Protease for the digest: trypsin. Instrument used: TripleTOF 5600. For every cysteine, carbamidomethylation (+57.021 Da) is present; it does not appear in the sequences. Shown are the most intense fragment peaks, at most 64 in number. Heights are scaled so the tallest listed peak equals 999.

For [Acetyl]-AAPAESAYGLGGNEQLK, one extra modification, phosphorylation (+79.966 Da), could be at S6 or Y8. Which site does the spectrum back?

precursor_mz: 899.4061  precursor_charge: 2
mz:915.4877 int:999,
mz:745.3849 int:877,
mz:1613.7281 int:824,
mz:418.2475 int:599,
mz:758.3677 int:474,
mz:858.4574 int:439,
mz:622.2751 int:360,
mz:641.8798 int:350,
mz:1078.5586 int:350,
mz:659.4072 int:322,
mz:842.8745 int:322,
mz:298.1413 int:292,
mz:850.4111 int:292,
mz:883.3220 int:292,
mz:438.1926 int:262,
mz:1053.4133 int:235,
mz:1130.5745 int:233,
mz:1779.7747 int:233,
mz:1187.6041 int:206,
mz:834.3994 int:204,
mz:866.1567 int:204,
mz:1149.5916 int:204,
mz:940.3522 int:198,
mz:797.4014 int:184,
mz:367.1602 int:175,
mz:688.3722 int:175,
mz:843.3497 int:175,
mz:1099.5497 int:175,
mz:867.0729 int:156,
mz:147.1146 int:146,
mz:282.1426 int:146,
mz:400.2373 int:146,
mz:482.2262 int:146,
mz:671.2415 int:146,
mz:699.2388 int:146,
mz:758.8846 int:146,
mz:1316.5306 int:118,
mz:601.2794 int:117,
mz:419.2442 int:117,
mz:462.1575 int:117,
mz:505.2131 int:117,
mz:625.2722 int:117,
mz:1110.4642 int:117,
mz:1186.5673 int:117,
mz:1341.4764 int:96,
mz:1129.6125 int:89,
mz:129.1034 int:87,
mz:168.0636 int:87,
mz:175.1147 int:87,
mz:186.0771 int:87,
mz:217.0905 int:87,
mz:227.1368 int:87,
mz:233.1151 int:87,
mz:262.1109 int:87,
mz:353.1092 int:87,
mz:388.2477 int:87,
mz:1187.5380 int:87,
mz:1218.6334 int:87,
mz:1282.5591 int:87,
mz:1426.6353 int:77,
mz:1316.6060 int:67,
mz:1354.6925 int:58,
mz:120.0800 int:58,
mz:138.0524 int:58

On the basis of y10 at 1078.5586 and y11 at 1149.5916, the site that fits is S6, not Y8. The location is S6: [Acetyl]-AAPAES[Phospho]AYGLGGNEQLK.

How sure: 99%
Marked peaks:
y1-H2O 129.10
y1 147.11
b3 282.14
int. PAE 298.14
y3 388.25
b5 482.23
b7-H3PO4 622.28
y6 688.37
int. PAES[Phospho]AY 699.24
y7 745.38
y15-H3PO4++ 758.37
y16++ 842.87
p-H3PO4++ 850.41
y8 858.46
b8 883.32
y9 915.49
b9 940.35
b10 1053.41
y10 1078.56
b11 1110.46
y11 1149.59
y12-H3PO4 1218.63
y12 1316.61
y15 1613.73